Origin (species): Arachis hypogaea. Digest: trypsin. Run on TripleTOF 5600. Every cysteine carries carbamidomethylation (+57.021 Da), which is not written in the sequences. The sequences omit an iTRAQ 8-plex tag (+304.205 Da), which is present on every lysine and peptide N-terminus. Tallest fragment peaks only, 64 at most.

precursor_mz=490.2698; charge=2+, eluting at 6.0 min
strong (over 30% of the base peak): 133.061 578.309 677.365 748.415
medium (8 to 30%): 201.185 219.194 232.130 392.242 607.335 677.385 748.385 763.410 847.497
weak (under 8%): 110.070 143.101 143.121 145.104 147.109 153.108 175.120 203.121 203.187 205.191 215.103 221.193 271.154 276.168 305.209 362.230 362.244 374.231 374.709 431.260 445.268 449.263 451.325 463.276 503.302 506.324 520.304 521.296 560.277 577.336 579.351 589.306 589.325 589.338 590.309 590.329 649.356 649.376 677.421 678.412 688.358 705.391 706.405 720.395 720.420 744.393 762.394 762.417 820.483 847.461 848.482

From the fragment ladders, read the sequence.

Precursor m/z 490.2698 at 2+ works out to 978.525 Da neutral mass.

b ladder, starting at 1.007 for a proton, read from the N-terminus:
b1 392.242: +391.235 = S with the terminal +304.21
b2 463.276: +71.034 = A
b3 578.309: +115.033 = D
b4 677.385: +99.076 = V
b5 748.415: +71.030 = A
b6 847.497: +99.082 = V
From the end of the b ladder to the whole peptide (MH+, less water): 114.02 = N

SADVAVN is the matched peptide, and its calculated mass is 978.529 Da.

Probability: 99%
Annotated peaks:
578.31	b3
748.42	b5
133.06	y1
677.39	b4
392.24	b1
232.13	y2
847.50	b6
463.28	b2
215.10	y2-NH3
649.38	a4
305.21	tag ion
720.42	a5
445.27	b2-H2O